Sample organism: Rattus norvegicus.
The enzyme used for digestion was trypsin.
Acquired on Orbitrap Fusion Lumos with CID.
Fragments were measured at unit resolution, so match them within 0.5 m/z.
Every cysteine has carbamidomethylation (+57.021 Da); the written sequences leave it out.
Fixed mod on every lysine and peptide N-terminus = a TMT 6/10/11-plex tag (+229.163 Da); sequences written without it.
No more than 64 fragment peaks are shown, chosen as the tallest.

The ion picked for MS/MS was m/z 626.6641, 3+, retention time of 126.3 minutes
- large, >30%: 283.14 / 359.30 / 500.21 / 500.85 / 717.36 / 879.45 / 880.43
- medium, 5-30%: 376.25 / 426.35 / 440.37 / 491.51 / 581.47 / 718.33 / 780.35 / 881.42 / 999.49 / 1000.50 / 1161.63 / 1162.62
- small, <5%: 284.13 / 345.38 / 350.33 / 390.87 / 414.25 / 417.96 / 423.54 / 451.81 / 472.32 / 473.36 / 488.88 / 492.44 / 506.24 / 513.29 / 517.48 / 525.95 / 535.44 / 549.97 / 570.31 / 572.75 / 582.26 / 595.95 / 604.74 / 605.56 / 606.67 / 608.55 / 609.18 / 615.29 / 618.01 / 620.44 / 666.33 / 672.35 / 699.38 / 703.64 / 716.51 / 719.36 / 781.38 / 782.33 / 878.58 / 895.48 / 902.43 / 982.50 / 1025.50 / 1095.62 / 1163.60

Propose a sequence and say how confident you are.
YLCNVPGQPEDK, secure

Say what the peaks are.
y4 2+ = 359.30 | y1 = 376.25 | b5 2+ = 440.37 | y7 2+ = 500.21 | y8 2+ = 549.97 | b8 2+ = 581.47 | y3 = 620.44 | y4-H2O = 699.38 | y4 = 717.36 | y4 isotope = 718.33 | b4 = 780.35 | b4 isotope = 781.38 | b5 = 879.45 | b5 isotope = 880.43 | y6 = 902.43 | y7 = 999.49 | y7 isotope = 1000.50 | b8 = 1161.63 | b8 isotope = 1162.62

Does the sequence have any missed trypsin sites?
No, none.

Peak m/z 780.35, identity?
m/z 780.35 corresponds to b4, i.e. the first 4 residues (YLCN), charge 1+.

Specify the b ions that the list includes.
b4, b5 and b8.

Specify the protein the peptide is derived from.
Long-chain fatty acid transport protein 5 (Slc27a5, Q9ES38), residues 388 to 399.